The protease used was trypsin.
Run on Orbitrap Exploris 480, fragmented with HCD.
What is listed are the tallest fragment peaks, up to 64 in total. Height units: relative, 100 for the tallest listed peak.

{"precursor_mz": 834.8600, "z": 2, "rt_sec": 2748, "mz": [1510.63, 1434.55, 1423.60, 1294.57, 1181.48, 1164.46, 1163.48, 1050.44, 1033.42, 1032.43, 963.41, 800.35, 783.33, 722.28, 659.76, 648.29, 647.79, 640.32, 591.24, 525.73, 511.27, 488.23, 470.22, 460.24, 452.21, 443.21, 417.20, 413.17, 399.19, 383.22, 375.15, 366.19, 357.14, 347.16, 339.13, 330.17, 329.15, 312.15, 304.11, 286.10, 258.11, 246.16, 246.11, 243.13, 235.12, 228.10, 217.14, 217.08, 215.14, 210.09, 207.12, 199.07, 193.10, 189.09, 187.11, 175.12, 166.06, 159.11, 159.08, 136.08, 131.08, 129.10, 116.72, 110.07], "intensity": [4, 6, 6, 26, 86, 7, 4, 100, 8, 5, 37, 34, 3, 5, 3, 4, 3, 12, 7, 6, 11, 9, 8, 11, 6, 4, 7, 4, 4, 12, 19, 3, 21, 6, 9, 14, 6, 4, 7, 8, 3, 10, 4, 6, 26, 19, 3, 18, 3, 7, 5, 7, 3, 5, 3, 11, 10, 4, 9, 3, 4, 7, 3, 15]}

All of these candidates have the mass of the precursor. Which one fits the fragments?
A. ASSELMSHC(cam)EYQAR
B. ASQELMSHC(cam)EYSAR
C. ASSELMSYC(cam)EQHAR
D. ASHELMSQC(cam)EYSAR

Option C: ASSELMSYC(cam)EQHAR.

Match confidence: 0.99
Explained peaks: {"1050.44": "y8", "1181.48": "y9", "963.41": "y7", "800.35": "y6", "1294.57": "y10", "357.14": "b4-18", "375.15": "b4", "228.10": "b3-18", "217.08": "internal SE", "110.07": "immonium H", "330.17": "internal SEL", "640.32": "y5", "383.22": "y3", "175.12": "y1", "511.27": "y4", "460.24": "a5", "246.16": "y2", "488.23": "b5", "159.08": "b2", "470.22": "b5-18", "1033.42": "y8-17", "286.10": "internal SSE-18", "1164.46": "y9-17", "304.11": "internal SSE", "417.20": "internal SSEL", "199.07": "internal SE-18", "591.24": "y9^2+", "1423.60": "y11", "243.13": "internal EL", "347.16": "a4", "525.73": "y8^2+", "189.09": "internal SE-28", "1032.43": "y8-18", "1163.48": "y9-18", "246.11": "b3", "1510.63": "y12", "131.08": "a2", "648.29": "y10^2+ M+1", "312.15": "internal SEL-18", "136.08": "immonium Y", "366.19": "y3-17", "258.11": "internal EQ", "783.33": "y6-17", "215.14": "internal EL-28", "647.79": "y10^2+"}